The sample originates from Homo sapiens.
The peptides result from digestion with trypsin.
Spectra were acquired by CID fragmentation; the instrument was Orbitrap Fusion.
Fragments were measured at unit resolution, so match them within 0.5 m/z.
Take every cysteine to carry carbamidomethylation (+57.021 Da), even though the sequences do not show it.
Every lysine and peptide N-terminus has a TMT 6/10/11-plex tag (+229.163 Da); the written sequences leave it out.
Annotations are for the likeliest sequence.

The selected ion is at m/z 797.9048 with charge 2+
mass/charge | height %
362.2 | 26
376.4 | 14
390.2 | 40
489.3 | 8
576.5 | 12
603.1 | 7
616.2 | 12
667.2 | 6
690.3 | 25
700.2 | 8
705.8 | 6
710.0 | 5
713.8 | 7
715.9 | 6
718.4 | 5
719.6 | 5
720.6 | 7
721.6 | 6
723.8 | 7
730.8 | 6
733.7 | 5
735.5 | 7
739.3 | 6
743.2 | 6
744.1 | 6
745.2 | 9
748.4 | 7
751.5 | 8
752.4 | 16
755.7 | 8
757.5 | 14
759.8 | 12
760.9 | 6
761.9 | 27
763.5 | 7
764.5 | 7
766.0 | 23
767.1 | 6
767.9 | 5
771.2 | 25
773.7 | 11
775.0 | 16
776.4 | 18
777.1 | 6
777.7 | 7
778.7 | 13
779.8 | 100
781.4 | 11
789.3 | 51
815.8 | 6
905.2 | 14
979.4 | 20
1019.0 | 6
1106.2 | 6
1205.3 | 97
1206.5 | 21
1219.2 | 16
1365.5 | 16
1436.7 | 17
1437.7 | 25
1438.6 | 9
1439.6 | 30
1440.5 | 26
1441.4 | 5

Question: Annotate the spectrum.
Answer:
m/z 362.2: a1
m/z 376.4: y1
m/z 390.2: b1
m/z 489.3: y2
m/z 576.5: y3
m/z 603.1: y8²⁺
m/z 616.2: b3
m/z 690.3: y4
m/z 776.4: b4
m/z 789.3: precursor-H2O²⁺
m/z 905.2: b5
m/z 979.4: y6
m/z 1106.2: b7
m/z 1205.3: y8
m/z 1206.5: y8 iso1

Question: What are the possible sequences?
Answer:
* CPECENSLK, probability 99%

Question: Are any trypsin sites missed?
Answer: None.

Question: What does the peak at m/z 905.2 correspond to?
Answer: Peak at m/z 905.2, assigned b5: the first 5 residues (CPECE), charge 1+.

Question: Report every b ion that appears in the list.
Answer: b1, b3, b4, b5 and b7.

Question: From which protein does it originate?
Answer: Tetratricopeptide repeat protein 17 (TTC17, Q96AE7), residues 722 to 730.